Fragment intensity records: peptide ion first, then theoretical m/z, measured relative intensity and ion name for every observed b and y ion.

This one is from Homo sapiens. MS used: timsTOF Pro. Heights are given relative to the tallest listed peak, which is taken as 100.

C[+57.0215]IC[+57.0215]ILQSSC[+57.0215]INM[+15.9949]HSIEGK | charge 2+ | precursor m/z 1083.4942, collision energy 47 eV
<peaks>
333.177|32 (y3)
434.153|83 (b3)
547.237|100 (b4)
660.321|74 (b5)
670.352|82 (y6)
</peaks>

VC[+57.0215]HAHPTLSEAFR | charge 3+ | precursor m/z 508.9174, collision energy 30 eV
<peaks>
260.106|10 (b2)
303.134|16 (b5^2+)
305.153|13 (y5^2+)
322.187|12 (y2)
351.661|12 (b6^2+)
393.224|26 (y3)
397.165|13 (b3)
458.727|5 (b8^2+)
460.745|7 (y8^2+)
468.202|22 (b4)
502.243|11 (b9^2+)
522.267|26 (y4)
529.275|15 (y9^2+)
564.793|11 (y10^2+)
566.764|10 (b10^2+)
602.282|4 (b11^2+)
605.261|23 (b5)
609.299|100 (y5)
633.323|15 (y11^2+)
713.338|22 (y12^2+)
722.383|72 (y6)
823.431|36 (y7)
916.446|9 (b8)
920.484|33 (y8)
1003.478|3 (b9)
1057.542|2 (y9)
1128.580|2 (y10)
1132.520|10 (b10)
</peaks>

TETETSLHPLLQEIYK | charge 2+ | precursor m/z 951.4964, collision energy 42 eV
<peaks>
310.176|65 (y2)
423.260|52 (y3)
461.188|78 (b4)
552.303|88 (y4)
562.235|37 (b5)
649.268|32 (b6)
680.361|59 (y5)
762.352|70 (b7)
793.445|66 (y6)
899.411|100 (b8)
906.529|43 (y7)
996.463|61 (b9)
1003.582|52 (y8)
1109.547|46 (b10)
1140.641|85 (y9)
1253.725|35 (y10)
1479.733|59 (b13)
</peaks>